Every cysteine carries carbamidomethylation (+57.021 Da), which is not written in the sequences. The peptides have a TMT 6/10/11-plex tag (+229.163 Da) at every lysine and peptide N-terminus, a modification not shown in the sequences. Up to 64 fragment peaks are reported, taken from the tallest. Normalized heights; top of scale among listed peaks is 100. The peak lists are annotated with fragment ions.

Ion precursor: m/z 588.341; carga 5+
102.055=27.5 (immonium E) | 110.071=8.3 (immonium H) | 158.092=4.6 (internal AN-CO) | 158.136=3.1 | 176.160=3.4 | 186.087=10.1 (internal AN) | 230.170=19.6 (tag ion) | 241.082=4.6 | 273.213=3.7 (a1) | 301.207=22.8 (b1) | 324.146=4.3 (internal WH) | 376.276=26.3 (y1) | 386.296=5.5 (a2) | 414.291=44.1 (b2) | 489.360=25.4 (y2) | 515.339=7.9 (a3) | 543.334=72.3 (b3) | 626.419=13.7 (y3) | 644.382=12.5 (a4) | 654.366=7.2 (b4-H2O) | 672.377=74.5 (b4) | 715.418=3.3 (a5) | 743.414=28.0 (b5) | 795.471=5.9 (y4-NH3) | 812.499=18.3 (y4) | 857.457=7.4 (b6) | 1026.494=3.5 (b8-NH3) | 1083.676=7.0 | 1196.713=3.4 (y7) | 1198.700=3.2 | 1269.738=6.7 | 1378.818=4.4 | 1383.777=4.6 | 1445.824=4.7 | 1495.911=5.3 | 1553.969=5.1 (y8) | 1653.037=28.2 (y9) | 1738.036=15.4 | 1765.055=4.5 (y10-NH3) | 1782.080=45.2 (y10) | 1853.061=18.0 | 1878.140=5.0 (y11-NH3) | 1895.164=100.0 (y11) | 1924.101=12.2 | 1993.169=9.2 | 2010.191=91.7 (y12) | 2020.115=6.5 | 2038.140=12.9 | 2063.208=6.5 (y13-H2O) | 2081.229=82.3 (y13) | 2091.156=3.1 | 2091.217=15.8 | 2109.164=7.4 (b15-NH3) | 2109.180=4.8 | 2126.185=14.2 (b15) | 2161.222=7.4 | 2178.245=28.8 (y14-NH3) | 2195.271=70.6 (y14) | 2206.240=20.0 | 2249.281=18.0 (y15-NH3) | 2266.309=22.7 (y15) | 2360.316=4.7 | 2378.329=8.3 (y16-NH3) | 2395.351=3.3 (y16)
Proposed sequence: ALEEANADLEVKIRDWHLK 0.99
Elemental formula: C124[13C]12H220N31[15N]3O37 | Share of listed intensity explained: 85% | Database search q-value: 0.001 | Protein: Keratin, type I cytoskeletal 13 (KRT13, P13646) | Location: 124-142 | Protein's organism: Homo sapiens | Order not fixed by the main ion series: I13-D15

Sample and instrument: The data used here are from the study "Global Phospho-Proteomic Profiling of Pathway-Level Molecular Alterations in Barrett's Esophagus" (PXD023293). The analysed material came from Homo sapiens. Proteins were cut into peptides with trypsin. Which instrument? Q Exactive HF-X. These are deconvoluted peaks, so an ion of higher charge, the precursor included, can appear at its 1+ m/z.